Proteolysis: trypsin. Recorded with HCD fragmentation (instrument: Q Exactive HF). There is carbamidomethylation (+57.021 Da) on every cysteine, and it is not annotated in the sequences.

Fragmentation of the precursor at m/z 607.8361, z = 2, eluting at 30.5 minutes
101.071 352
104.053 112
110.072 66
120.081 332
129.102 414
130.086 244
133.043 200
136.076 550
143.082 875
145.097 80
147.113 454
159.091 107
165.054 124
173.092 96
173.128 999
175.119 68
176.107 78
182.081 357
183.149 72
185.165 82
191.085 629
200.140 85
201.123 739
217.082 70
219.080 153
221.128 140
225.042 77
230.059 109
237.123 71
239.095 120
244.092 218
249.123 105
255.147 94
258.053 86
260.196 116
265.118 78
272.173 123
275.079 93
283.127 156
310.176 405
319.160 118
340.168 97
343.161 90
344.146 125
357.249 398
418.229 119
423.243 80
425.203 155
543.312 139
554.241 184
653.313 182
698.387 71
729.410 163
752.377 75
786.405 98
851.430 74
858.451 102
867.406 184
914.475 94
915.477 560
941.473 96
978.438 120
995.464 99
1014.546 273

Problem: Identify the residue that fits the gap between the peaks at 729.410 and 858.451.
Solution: The step is 129.041; glutamate (E) has residue mass 129.043 and matches it.

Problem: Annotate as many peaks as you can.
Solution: 173.128: a_2, 201.123: b_2, 915.477: y_9, 147.113: y_1, 129.102: y_1-H2O, 357.249: y_3, 1014.546: y_10, 130.086: y_1-NH3, 729.410: y_7, 543.312: y_5, 260.196: y_2, 858.451: y_8

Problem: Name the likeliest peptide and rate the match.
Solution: SLVGESVGEPLK (prob. 0.99)